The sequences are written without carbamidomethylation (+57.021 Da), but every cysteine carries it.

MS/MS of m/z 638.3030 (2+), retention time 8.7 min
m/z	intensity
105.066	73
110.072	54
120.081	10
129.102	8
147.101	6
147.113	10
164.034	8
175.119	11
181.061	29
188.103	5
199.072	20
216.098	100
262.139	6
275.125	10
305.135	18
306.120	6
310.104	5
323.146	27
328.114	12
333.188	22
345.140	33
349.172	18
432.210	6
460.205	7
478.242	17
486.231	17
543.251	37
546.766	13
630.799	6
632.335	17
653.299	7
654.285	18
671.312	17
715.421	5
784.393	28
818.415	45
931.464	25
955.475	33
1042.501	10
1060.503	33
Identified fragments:
y1 +K	147.113
y2 +D	262.139
y3 +S	349.172
y4 +H	486.231
y5 +G	543.251
y6 +Q	671.312
y7 +L	784.393
y8 +F	931.464
y9 +E	1060.503
b2 +SQ	216.098
b3 +E	345.140
y1-H2O	129.102
y6-H2O	653.299
y6-NH3	654.285
y9-H2O	1042.501
b2-NH3	199.072
b3-NH3	328.114
a2	188.103
internal QGH	323.146
immonium H	110.072
immonium F	120.081
Match: SQEFLQGHSDK
Match confidence: 99%
PTMs: none
Molecular formula: C54H82N16O20
Calculated mass: 1274.5891 Da
Precursor mass error: +1.8 ppm
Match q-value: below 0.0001
Neutral mass: 1274.591 Da
Residues whose order the peaks leave open: S1-Q2

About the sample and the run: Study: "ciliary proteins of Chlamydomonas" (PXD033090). Species of origin: Chlamydomonas reinhardtii. Experimental condition: strain: 21gr (CC-1690, mt+); genotype: wild type; material: cilia. Digest: trypsin. Note that the data were acquired on Q Exactive HF with HCD fragmentation.